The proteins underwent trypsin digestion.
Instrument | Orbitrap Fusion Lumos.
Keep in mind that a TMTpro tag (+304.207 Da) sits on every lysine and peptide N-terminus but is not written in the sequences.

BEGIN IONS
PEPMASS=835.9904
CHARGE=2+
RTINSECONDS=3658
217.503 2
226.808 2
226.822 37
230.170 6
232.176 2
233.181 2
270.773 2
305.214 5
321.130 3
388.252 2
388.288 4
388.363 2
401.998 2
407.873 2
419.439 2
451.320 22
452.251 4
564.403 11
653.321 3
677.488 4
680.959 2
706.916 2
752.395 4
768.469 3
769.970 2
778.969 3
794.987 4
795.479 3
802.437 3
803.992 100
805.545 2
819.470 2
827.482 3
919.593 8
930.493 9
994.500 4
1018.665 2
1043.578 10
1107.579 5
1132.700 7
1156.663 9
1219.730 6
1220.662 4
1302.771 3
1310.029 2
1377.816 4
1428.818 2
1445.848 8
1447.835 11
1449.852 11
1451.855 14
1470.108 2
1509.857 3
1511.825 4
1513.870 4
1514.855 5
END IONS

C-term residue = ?
K = lysine.

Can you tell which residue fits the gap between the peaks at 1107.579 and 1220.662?
A residue mass of 113.084, that of leucine or isoleucine (L/I), matches the observed gap of 113.083.

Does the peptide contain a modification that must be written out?
Yes, it has oxidation on M1.

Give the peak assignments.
[(451.32, "y(1)"), (564.40, "y(2)"), (677.49, "y(3)"), (805.55, "y(4)"), (919.59, "y(5)"), (1018.67, "y(6)"), (1132.70, "y(8)"), (1219.73, "y(9)"), (452.25, "b(1)"), (653.32, "b(4)"), (752.40, "b(5)"), (994.50, "b(7)"), (1107.58, "b(8)"), (1220.66, "b(9)"), (802.44, "b(6)-CH4SO"), (930.49, "b(7)-CH4SO"), (1043.58, "b(8)-CH4SO"), (1156.66, "b(9)-CH4SO"), (803.99, "precursor-CH4SO++"), (827.48, "precursor-NH3++"), (305.21, "intact tag")]

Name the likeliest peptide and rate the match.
{"M(ox)SGGVNQLLK": "99%"}

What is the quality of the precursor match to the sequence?
The error is -1.2 ppm, given a calculated m/z of 835.9914.

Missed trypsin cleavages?
Zero missed sites.

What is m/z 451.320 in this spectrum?
Ion y(1) is the peak at m/z 451.320: the last residue (K), charge 1+.